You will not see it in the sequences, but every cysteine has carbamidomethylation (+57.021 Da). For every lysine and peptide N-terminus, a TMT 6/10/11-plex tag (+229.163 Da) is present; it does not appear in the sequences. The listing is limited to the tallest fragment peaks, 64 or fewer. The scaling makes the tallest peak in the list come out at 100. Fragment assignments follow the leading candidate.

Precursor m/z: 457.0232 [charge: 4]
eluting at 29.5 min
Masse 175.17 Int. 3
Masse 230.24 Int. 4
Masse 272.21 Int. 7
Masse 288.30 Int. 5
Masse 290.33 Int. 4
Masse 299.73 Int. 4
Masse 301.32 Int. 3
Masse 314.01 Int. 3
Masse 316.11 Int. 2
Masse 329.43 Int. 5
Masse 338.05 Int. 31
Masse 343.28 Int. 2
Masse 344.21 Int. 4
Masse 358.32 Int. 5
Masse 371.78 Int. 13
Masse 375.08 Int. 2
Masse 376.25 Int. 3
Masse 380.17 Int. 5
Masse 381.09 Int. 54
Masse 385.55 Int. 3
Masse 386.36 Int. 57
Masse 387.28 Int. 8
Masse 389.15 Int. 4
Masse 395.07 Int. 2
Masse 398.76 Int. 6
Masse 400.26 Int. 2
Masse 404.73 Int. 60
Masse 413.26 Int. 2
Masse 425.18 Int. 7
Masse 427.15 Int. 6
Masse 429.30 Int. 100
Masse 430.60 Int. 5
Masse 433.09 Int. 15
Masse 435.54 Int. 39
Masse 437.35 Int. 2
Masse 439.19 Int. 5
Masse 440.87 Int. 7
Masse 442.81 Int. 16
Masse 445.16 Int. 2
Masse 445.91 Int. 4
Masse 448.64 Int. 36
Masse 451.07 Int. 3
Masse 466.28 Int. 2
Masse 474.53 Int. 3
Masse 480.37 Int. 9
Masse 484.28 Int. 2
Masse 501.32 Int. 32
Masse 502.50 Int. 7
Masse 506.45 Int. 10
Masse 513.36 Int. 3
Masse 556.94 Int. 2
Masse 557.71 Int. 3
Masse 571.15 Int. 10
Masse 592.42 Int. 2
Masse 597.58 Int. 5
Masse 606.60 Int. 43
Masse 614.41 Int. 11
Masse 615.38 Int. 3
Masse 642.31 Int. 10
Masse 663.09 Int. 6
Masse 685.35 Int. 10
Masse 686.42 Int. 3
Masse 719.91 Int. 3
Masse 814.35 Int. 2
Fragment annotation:
175.17  y1
288.30  y2
501.32  y4
614.41  y5
685.35  y6
343.28  y6^2
814.35  y7
448.64  b4^2
506.45  b5^2
571.15  b6^2
381.09  b6^3
606.60  b7^2
404.73  b7^3
480.37  b9^3
502.50  y4 isotope
615.38  y5 isotope
686.42  y6 isotope
Shortlist:
1) KATHDEAINVLR (prob. 99%)
Modified residues: only the fixed ones
Molecular formula: C74[13C]8H139N21[15N]2O23
Theoretical neutral mass: 1824.0623 Da
Mass error: +0.7 ppm
Bond coverage: 8 of 11
Organism: Homo sapiens
Precursor neutral mass: 1824.064 Da

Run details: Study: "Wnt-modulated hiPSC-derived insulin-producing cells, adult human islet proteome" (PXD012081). Organism of origin: Homo sapiens. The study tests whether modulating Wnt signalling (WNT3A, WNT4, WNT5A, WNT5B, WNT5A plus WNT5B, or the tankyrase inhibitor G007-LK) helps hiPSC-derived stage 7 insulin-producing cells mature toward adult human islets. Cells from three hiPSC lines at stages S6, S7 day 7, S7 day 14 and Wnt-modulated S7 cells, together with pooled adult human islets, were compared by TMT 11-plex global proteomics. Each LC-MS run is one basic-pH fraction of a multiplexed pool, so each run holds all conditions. Experimental condition: run type: fraction series; material: hiPSC-derived pancreatic endocrine cells and adult pancreatic islets (mixed in TMT pool); extract: basic pH reversed-phase peptide fraction. Digestion of the proteins employed trypsin. Instrument: Orbitrap Fusion (fragmentation by CID). The fragment scans are low resolution (about ±0.5 m/z).